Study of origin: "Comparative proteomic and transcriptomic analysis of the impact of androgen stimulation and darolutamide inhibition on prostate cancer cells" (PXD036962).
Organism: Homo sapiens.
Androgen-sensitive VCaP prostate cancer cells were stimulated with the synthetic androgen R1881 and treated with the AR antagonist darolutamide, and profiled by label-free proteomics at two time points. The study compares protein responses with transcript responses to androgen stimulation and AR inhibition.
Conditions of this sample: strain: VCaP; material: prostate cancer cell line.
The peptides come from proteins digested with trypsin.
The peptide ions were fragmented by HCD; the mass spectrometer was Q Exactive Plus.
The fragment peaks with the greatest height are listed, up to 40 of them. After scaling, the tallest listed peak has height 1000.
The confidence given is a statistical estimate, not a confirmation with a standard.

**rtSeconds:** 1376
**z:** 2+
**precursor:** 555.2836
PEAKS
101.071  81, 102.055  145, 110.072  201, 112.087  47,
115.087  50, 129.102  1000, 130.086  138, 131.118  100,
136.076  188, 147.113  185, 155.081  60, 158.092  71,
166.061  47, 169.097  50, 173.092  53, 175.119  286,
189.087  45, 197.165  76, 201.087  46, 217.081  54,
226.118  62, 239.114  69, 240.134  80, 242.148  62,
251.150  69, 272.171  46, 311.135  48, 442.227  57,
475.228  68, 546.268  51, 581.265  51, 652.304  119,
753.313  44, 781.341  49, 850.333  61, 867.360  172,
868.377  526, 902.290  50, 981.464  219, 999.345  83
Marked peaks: 868.377 (y(7)), 175.119 (y(1)), 981.464 (y(8)), 136.076 (imm Y), 102.055 (imm E), 652.304 (y(5)), 158.092 (y(1)-NH3), 581.265 (y(4)), 781.341 (y(6)), 112.087 (imm R-NH3)
Shortlist:
- KLSEAYNER | 99%
Mods: none
Molecular formula: C47H76N14O17
Theoretical neutral mass: 1108.5513 Da
Explained intensity: 35%
Bonds covered: 6 of 8
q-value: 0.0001
Protein match: O-phosphoseryl-tRNA(Sec) selenium transferase (SEPSECS, Q9HD40)